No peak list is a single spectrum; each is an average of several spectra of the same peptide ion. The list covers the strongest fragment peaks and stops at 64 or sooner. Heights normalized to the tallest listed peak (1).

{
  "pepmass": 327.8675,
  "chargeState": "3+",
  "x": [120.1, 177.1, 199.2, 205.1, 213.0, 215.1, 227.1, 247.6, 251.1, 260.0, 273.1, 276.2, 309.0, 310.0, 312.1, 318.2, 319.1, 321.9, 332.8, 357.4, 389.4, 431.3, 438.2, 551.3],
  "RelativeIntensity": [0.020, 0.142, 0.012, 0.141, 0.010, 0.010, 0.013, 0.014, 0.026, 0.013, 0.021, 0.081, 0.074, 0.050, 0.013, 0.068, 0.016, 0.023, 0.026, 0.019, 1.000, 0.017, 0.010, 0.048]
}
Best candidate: GFLIGHPIK, probability 99%
Formula: C48H76N12O10; Calculated monoisotopic mass: 980.5807 Da; Explained intensity: 88%; Source protein: Elongation factor G, mitochondrial (mef1, Q9USZ1); Protein's organism: Schizosaccharomyces pombe; Residues whose order the peaks leave open: G5-K9
Assigned peaks: 120.1 is immonium F, 177.1 is a2+, 205.1 is b2+, 276.2 is y5++, 309.0 is y8+++, 318.2 is b3+, 321.9 is precursor-H2O+++, 332.8 is y6++, 389.4 is y7++, 431.3 is b4+, 551.3 is y5+

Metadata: The sample material stems from Schizosaccharomyces pombe. For these spectra the fragmentation method was CID. Low-resolution MS/MS; allow 0.5 m/z on fragment masses.